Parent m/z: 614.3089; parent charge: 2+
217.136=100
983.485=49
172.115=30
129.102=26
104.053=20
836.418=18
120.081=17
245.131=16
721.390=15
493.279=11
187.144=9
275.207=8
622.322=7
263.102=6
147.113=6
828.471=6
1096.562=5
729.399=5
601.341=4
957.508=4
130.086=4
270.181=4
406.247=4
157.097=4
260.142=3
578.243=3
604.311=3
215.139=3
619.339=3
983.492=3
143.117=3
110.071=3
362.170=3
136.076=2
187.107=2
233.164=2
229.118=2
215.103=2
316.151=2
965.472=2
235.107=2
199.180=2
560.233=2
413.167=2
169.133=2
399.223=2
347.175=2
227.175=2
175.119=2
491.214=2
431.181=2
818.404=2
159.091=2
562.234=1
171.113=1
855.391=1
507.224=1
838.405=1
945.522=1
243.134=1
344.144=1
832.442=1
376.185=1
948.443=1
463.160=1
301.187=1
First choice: MIFDVESMKK (0.99)
Formula: C54H90N12O16S2
Calculated mass: 1226.6039 Da
Error: -0.5 ppm
Intensity explained: 75%
Protein match: Poly [ADP-ribose] polymerase 1 (PARP1, P09874)
Location: 675-684
Protein's organism: Homo sapiens
Fragment ions: 104.053 [immonium M]; 120.081 [immonium F]; 129.102 [y1-18]; 130.086 [y1-17]; 147.113 [y1]; 187.107 [internal-DV-28]; 215.103 [internal-DV]; 217.136 [a2]; 229.118 [internal-VE]; 235.107 [internal-FD-28]; 245.131 [b2]; 260.142 [internal-MK]; 263.102 [internal-FD]; 275.207 [y2]; 316.151 [internal-VES]; 344.144 [internal-DVE]; 347.175 [internal-SMK]; 362.170 [internal-FDV]; 376.185 [internal-IFD]; 406.247 [y3]; 491.214 [internal-FDVE]; 493.279 [y4]; 507.224 [b4]; 604.311 [y5-18]; 622.322 [y5]; 721.390 [y6]; 818.404 [y7-18]; 836.418 [y7]; 965.472 [y8-18]; 983.485 [y8]; 1096.562 [y9]

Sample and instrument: The sample analysed here came from Homo sapiens. Affinity-based chemoproteomics was used to find protein targets of the G9a/GLP inhibitor UNC0638 and its inactive control UNC0737. A biotinylated UNC0638 analogue on streptavidin beads enriched binders from MCF7 or PBMC lysates pre-incubated with DMSO, UNC0638 or UNC0737 as competitors. Sample conditions: strain: MCF7; material: whole cell lysate; extract: affinity pull-down on immobilised UNC0965 (biotinylated UNC0638). Digested with trypsin. The instrument used was Q Exactive. Processing: isotope clusters collapsed and converted to charge 1; other peaks left as measured.